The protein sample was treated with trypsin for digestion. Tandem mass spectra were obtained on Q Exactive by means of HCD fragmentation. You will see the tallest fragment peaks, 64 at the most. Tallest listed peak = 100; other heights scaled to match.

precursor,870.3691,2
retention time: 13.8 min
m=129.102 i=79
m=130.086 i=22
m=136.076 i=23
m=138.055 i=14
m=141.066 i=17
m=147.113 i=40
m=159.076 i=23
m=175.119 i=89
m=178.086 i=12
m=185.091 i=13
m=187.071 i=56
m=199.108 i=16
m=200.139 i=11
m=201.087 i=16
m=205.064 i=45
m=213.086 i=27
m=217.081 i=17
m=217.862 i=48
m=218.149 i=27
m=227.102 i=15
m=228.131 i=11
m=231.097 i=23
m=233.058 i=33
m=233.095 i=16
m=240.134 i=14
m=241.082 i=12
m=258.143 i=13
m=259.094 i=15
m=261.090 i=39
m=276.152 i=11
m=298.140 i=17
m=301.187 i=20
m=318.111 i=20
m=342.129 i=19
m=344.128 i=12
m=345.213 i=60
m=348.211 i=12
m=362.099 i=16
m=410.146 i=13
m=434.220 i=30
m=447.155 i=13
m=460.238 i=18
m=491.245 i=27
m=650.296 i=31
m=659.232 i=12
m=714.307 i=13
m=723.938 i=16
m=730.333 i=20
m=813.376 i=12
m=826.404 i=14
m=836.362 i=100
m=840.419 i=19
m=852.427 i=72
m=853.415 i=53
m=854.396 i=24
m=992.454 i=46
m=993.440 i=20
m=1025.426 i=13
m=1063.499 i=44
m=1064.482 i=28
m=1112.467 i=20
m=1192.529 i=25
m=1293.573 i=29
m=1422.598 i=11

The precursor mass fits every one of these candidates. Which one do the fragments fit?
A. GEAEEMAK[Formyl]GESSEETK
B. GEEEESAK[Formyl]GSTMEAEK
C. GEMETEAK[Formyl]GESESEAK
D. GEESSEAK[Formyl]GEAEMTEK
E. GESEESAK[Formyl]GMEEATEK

GEMETEAK[Formyl]GESESEAK, option C. The counts of b and y ions that match are 2 for A, 3 for B, 13 for C, 3 for D and 3 for E.

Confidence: probable
Identified fragments: y1 = 147.113 | y2 = 218.149 | y4 = 434.220 | y6 = 650.296 | y8 = 836.362 | y9 = 992.454 | y10 = 1063.499 | y11 = 1192.529 | y12 = 1293.573 | y13 = 1422.598 | b2 = 187.071 | b3 = 318.111 | b4 = 447.155 | y1-H2O = 129.102 | y1-NH3 = 130.086 | y2-H2O = 200.139 | b6-H2O = 659.232 | a2 = 159.076